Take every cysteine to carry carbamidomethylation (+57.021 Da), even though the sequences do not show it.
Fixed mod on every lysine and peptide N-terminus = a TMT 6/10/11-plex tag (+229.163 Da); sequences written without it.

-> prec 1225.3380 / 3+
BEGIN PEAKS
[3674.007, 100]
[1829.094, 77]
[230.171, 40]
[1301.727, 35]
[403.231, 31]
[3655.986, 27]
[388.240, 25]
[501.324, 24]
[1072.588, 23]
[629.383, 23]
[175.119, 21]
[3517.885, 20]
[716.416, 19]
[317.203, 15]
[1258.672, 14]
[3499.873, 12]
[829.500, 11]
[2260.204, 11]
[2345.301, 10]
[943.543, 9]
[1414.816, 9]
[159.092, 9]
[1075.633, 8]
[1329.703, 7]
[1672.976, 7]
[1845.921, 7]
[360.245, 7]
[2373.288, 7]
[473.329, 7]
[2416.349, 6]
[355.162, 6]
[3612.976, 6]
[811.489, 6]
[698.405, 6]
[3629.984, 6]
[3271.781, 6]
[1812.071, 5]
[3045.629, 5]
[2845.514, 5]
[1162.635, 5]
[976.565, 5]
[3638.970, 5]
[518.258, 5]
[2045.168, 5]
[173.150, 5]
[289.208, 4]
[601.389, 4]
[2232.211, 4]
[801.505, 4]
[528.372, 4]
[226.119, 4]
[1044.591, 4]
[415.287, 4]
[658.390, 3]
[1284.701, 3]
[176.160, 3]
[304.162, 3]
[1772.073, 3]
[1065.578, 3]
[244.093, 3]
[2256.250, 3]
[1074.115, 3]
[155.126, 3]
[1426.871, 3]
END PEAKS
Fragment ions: 175.119 [y1], 304.162 [y2], 403.231 [y3], 518.258 [y4], 976.565 [y6], 1075.633 [y7], 1301.727 [y9], 1414.816 [y10], 1772.073 [y11], 1829.094 [y12], 2045.168 [y14], 2345.301 [y17], 2416.349 [y18], 2845.514 [y21], 3045.629 [y23], 317.203 [b1], 388.240 [b2], 501.324 [b3], 629.383 [b4], 716.416 [b5], 829.500 [b6], 943.543 [b7], 1072.588 [b8], 1258.672 [b9], 1329.703 [b10], 1845.921 [b15], 2260.204 [b17], 2373.288 [b18], 3271.781 [b24], 3499.873 [b26], 1284.701 [y9-NH3], 1812.071 [y12-NH3], 2256.250 [y16-H2O], 698.405 [b5-H2O], 811.489 [b6-H2O], 289.208 [a1], 360.245 [a2], 473.329 [a3], 601.389 [a4], 801.505 [a6], 1044.591 [a8], 2232.211 [a17], 3674.007 [precursor], 244.093 [NE internal], 415.287 [GK internal], 528.372 [GKL internal], 159.092 [imm(W)], 230.171 [whole tag]
Possible identities:
* SALQSINEWAAQTTDGKLPEVTKDVER | very strong
Mods: only the fixed ones; Molecular formula: C152[13C]12H268N39[15N]3O52; Monoisotopic mass: 3672.9931 Da; Explained intensity: 86%; Backbone bonds with an ion: 21 of 26; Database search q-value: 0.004; Species: Homo sapiens; Precursor neutral mass: 3672.992 Da; Order not shown by the fragments: A11-T13, T14-D15, P19-E20, T22-K23

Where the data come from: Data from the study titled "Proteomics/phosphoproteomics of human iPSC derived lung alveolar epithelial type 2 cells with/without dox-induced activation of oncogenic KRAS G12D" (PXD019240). The sample derives from Homo sapiens. Digestion of the proteins employed trypsin. For these measurements the instrument was Q Exactive HF-X. Peaks come from MaxQuant's processed lists, in which most multiply charged fragments are given as 1+.